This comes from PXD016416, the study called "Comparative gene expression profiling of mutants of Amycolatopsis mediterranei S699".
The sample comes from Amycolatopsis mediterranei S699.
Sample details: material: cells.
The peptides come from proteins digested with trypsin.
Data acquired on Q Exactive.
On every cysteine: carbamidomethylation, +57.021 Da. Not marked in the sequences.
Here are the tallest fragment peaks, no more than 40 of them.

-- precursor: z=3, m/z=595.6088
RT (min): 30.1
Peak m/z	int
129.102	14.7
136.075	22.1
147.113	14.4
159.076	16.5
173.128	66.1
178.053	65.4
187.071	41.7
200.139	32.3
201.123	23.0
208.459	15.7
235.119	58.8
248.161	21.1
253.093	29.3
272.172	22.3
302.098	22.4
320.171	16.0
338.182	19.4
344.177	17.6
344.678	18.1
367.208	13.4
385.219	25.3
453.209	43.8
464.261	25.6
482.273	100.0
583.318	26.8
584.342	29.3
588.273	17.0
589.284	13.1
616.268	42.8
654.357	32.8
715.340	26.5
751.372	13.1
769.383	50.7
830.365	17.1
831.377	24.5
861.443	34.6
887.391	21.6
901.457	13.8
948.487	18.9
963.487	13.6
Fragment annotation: 147.113 = y1, 248.161 = y2, 385.219 = y3, 482.273 = y4, 583.318 = y5, 654.357 = y6, 769.383 = y7, 201.123 = b2, 338.182 = b3, 453.209 = b4, 616.268 = b5, 715.340 = b6, 830.365 = b7, 887.391 = b8, 129.102 = y1-H2O, 367.208 = y3-H2O, 464.261 = y4-H2O, 751.372 = y7-H2O, 320.171 = b3-H2O, 173.128 = a2, 588.273 = a5, 159.076 = internal-GE-CO, 187.071 = internal-GE, 235.119 = internal-PH, 253.093 = internal-HD, 302.098 = internal-DGE, 136.075 = Imm-Y
Top hit: SIHDYVDGEDATPHTK
Match confidence: 0.99
PTMs: none
Elemental formula: C76H113N21O29
Calculated mass: 1783.8013 Da
Protein's organism: Amycolatopsis mediterranei
Neutral mass: 1783.805 Da